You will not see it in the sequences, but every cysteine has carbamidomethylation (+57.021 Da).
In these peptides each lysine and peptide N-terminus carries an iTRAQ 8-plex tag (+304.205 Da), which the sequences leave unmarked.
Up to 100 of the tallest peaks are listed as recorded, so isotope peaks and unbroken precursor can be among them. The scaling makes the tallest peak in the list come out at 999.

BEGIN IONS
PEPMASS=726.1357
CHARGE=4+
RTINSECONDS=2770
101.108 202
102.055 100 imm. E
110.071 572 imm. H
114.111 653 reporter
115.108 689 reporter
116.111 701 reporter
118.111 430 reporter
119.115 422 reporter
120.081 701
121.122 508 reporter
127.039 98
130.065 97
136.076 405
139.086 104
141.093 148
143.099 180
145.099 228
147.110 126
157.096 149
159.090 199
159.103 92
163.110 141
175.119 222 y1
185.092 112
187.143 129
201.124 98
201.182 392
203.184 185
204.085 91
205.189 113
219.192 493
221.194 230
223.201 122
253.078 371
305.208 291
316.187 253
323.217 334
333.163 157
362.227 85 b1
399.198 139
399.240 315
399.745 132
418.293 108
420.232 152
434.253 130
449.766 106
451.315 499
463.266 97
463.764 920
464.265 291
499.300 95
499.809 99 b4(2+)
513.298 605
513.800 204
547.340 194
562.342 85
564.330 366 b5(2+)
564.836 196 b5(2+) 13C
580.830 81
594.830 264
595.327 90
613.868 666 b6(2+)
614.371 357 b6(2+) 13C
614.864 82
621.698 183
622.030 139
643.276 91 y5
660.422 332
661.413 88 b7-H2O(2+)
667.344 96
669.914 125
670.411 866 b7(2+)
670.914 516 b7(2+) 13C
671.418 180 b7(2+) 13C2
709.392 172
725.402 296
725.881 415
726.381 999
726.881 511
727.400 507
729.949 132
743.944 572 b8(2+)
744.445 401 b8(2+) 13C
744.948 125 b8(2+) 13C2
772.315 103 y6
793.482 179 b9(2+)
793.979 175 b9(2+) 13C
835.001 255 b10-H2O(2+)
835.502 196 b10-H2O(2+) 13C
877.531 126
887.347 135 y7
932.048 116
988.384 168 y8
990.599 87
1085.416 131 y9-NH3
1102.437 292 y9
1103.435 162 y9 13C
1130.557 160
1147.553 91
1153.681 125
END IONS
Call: GFKGEVLFVTINTDEEDHSR, 99%
Elemental formula: C114[13C]14H201N33[15N]2O41
Theoretical neutral mass: 2900.5130 Da
Mass error: +0.3 ppm
Intensity explained: 41%
Cleavages seen: 13 of 19
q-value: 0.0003
Precursor neutral mass: 2900.514 Da

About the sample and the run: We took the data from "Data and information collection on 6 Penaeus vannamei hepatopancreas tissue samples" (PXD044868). This one is from Penaeus vannamei. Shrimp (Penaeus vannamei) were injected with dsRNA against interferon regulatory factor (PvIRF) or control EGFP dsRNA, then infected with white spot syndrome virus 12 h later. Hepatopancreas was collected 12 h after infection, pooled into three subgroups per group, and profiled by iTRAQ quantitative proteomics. Recorded for this sample: material: hepatopancreas; treatment: white spot syndrome virus infection; time: 12 h post infection. Digestion of the proteins employed trypsin. Recorded on Q Exactive HF.